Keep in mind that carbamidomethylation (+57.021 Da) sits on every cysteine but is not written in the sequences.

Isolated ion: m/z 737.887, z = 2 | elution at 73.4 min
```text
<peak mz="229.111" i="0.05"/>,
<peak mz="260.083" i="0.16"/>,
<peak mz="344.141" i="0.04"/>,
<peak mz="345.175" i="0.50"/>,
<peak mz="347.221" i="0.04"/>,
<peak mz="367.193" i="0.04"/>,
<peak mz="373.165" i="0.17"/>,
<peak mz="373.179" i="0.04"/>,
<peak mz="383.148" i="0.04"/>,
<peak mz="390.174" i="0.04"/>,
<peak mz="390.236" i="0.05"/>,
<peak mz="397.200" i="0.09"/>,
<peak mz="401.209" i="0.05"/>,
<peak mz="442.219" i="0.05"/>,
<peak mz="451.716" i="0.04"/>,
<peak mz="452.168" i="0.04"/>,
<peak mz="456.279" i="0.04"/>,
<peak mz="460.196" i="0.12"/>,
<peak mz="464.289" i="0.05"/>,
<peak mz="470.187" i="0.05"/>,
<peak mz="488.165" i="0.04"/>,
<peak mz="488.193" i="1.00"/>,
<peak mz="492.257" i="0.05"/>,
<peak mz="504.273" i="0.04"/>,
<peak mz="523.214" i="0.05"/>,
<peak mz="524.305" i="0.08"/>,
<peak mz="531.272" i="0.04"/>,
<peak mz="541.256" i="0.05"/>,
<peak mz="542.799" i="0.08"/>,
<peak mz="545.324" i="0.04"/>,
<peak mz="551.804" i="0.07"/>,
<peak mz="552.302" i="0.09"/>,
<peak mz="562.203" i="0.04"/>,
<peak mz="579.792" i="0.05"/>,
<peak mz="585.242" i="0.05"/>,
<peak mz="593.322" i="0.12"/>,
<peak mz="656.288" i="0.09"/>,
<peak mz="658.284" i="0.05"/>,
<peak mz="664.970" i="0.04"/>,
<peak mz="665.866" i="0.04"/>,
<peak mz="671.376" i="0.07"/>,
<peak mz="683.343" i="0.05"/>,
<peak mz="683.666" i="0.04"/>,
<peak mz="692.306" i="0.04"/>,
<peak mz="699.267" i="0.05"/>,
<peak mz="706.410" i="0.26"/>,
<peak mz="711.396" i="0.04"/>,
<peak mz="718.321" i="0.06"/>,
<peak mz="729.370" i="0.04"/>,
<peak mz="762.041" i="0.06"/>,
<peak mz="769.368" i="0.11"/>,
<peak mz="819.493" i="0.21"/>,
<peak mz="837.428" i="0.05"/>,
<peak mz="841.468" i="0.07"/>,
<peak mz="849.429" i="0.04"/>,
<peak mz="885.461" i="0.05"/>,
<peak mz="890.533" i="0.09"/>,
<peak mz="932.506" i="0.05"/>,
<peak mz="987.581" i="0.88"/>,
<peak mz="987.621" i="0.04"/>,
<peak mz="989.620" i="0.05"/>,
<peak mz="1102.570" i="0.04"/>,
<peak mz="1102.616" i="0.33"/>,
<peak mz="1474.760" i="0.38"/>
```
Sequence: unassigned

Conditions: Protease used: trypsin.